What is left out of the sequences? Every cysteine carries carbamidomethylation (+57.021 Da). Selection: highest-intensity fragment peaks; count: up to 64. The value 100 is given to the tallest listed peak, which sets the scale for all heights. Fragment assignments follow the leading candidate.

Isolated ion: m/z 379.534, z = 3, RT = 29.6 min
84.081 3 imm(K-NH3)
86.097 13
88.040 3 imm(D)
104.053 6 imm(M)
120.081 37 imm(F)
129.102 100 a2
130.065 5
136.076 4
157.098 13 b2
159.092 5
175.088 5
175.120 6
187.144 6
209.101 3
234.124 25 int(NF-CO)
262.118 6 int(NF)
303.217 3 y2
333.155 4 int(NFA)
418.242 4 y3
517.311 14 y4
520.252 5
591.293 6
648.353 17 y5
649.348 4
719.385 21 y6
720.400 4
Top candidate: GVNFAMVDRK [99%]
PTMs: none
Chemical formula: C49H81N15O14S
Explained intensity: 80%
Neutral mass: 1135.580 Da
Residues whose order the peaks leave open: G1-V2, N3-F4, R9-K10

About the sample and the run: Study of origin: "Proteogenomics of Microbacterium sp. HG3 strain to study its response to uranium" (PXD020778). The sample originates from Microbacterium sp. Sample details: strain: HG3. Digest: trypsin. The experiment used Q Exactive HF as its mass spectrometer.